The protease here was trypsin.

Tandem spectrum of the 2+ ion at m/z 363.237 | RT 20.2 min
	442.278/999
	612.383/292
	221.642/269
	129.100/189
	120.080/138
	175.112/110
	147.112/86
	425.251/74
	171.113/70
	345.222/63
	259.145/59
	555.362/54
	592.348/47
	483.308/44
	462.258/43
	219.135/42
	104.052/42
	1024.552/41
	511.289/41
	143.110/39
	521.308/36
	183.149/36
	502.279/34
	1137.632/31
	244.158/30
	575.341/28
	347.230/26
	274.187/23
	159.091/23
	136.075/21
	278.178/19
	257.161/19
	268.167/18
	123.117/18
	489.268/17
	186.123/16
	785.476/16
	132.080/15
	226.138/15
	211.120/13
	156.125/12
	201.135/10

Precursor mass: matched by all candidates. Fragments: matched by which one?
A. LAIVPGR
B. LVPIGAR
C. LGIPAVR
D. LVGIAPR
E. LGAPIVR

Option C. b and y ion matches: 1 for A, 2 for B, 7 for C, 2 for D and 4 for E.

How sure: confident, 98%
Ion assignments: 171.113 [b2], 221.642 [y4 2+], 257.161 [y2-NH3], 268.167 [int. GIP], 274.187 [y2], 345.222 [y3], 425.251 [y4-NH3], 442.278 [y4], 555.362 [y5], 612.383 [y6]